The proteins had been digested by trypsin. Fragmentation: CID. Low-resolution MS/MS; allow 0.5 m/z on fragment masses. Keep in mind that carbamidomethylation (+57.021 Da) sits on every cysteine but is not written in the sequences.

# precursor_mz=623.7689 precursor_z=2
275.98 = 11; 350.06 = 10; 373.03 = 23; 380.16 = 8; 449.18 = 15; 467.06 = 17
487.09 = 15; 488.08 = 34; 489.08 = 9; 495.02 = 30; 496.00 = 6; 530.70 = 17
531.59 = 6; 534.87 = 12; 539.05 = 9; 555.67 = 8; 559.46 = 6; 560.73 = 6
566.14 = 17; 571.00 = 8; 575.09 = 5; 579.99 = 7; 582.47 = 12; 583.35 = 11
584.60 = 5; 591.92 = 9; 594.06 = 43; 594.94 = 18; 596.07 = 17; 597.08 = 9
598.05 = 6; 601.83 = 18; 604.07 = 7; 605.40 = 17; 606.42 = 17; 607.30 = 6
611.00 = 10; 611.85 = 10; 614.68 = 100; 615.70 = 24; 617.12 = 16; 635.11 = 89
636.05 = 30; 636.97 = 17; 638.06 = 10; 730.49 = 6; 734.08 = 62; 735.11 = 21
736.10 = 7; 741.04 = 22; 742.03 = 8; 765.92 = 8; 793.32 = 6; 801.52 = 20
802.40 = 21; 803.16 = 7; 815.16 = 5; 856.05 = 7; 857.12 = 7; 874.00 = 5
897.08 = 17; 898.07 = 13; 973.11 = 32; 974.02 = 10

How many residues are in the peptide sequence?
Residues: 10.

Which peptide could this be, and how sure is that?
1) EGYYVM[Oxidation]DPEK: near certain, 99%

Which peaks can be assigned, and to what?
ion	m/z
y2	275.98
b3	350.06
y3	373.03
y7²⁺	449.18
y4	488.08
y4+i	489.08
b4-H2O	495.02
y8²⁺	530.70
b5-H2O	594.06
b5-H2O+i	594.94
parent-H2O²⁺	614.68
y5-H2O	617.12
y5	635.11
y5+i	636.05
y6	734.08
y6+i	735.11

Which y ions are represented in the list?
y2, y3, y4, y5, y6, y7 and y8.

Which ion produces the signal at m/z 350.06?
The ion observed at m/z 350.06 is b3. It represents the first 3 residues (EGY), charge 1+.

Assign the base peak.
You are looking at parent-H2O²⁺ at m/z 614.68, which corresponds to the whole peptide after loss of water.